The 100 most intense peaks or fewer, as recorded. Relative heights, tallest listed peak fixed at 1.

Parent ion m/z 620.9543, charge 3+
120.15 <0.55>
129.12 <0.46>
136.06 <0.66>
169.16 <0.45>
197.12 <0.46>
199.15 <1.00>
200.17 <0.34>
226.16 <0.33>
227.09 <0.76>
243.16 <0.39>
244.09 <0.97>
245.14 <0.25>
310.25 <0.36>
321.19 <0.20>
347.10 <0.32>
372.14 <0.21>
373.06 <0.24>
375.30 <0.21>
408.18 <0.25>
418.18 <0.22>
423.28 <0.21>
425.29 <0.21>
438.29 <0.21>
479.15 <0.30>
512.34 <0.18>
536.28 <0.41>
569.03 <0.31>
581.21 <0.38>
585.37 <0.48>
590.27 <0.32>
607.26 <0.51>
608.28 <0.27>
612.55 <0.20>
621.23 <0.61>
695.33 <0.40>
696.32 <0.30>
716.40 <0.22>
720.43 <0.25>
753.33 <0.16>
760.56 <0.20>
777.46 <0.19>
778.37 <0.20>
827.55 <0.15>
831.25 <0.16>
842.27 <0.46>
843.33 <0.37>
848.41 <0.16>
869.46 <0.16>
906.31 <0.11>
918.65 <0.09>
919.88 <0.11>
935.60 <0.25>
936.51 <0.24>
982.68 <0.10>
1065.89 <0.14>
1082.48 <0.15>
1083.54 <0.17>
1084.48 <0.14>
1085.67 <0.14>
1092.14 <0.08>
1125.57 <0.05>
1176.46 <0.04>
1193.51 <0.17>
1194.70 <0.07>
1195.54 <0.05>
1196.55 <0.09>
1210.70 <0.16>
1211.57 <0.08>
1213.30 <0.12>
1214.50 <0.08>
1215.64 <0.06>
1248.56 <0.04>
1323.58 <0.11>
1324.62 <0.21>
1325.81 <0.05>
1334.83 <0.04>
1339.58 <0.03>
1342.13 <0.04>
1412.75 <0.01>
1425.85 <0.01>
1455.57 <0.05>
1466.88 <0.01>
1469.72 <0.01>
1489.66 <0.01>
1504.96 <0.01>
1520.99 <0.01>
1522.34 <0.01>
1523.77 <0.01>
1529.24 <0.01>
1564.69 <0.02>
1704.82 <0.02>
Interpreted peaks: 244.09 (y2) | 347.10 (y3) | 418.18 (y4) | 581.21 (y5) | 695.33 (y6) | 842.27 (y7) | 607.26 (y10++) | 1489.66 (y12) | 372.14 (b4) | 243.16 (b5++) | 906.31 (b8) | 129.12 (y1-H2O) | 120.15 (imm. F) | 136.06 (imm. Y)
Candidate: GDAQIYEELFNYACPK
Reliability: 99%
Competing matches: none found
Modifications: none
Monoisotopic mass: 1859.8400 Da
Backbone bonds with an ion: 10 of 15
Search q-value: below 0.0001
Observed mass: 1859.841 Da

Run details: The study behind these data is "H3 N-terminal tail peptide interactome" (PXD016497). Source species: Xenopus laevis. Sample details: material: egg extract; extract: biotinylated H3.3 N-terminal tail peptide pull-down, streptavidin beads. Proteins were cut into peptides with trypsin. Instrument: Orbitrap Fusion, HCD. Fragment m/z values are accurate only to about 0.5.